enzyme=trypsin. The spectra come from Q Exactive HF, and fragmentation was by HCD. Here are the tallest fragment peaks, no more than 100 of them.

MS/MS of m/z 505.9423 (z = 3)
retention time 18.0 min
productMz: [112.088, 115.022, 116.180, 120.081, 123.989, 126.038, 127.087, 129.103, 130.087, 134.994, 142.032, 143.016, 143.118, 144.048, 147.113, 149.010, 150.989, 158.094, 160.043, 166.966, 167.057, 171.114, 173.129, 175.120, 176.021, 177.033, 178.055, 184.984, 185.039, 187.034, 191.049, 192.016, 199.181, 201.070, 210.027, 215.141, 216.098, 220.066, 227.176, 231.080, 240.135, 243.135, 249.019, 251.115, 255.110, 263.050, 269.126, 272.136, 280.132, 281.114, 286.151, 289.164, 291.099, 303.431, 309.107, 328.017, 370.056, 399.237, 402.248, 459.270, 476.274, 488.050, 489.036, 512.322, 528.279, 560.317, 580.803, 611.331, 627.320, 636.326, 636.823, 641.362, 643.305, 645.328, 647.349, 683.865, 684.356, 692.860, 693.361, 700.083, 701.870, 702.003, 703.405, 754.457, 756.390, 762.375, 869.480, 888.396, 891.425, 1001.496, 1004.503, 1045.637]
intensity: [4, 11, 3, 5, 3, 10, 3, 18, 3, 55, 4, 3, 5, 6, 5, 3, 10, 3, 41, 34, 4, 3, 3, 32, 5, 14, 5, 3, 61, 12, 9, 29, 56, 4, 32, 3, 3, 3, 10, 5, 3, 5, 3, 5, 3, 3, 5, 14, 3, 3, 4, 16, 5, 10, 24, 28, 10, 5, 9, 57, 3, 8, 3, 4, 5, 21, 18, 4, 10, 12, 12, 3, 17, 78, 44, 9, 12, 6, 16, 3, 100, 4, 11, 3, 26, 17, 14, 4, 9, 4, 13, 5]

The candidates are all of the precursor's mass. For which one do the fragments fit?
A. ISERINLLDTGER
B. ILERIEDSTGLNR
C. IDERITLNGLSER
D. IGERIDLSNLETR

B (ILERIEDSTGLNR). For the b and y ions, the match counts are 2 for A, 16 for B, 2 for C and 5 for D.

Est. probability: 99%
Assigned peaks:
112.09  immonium R-NH3
143.12  int GL-CO
158.09  y(1)-NH3
171.11  int GL
175.12  y(1)
199.18  a(2)
215.14  int LE-CO
227.18  b(2)
243.14  int LE
272.14  y(2)-NH3
286.15  int ER
289.16  y(2)
399.24  int LER
402.25  y(3)
459.27  y(4)
512.32  b(4)
528.28  int ERIE
560.32  y(5)
580.80  y(10)++
636.33  y(11)-H2O++
636.82  y(11)-NH3++
645.33  y(11)++
647.35  y(6)
692.86  y(12)-H2O++
693.36  y(12)-NH3++
701.87  y(12)++
754.46  b(6)
762.38  y(7)
869.48  b(7)
891.43  y(8)
1004.50  y(9)